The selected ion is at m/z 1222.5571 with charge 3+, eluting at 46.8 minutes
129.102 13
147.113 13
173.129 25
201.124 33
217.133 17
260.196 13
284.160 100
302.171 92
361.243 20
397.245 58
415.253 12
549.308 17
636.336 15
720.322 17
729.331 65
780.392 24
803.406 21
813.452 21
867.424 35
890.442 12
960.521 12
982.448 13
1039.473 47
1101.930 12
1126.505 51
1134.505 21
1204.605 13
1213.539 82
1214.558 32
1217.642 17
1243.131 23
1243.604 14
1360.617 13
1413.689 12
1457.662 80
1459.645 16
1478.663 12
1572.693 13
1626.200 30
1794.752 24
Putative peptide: SITLPPGFFSGLSEDSGAENSDPFSSGDSGSSGMTLK (99%)
Elemental formula: C156H237N39O61S; Precursor mass error: +3.6 ppm; Share of listed intensity explained: 80%; Bond coverage: 20 of 36; Protein match: Type II and III secretion system protein (Amuc_1638, B2UM14); Location: 367-403; Organism: Akkermansia muciniphila; Precursor neutral mass: 3664.649 Da
Labelled peaks:
b3-H2O 284.160
b3 302.171
y13 1213.539
y15 1457.662
y15²⁺ 729.331
b4-H2O 397.245
y12 1126.505
y11 1039.473
y9 867.424
b2 201.124
y33²⁺ 1626.200
a2 173.129
y8 780.392
b8 813.452
y3 361.243
b12 1217.642
y15-H2O²⁺ 720.322
y5 549.308
y6 636.336
y1-H2O 129.102
y2 260.196
y1 147.113
y16 1572.693
y10 982.448
y14 1360.617
b9 960.521
b4 415.253

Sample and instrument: The sample under study is from Akkermansia muciniphila ATCC BAA-835. Experimental condition: strain: MucT (ATCC BAA-835); material: cells; medium: basal medium; treatment: vehicle control; time: 12 h. Digested with trypsin. Instrument and fragmentation method: Orbitrap Exploris 480, HCD.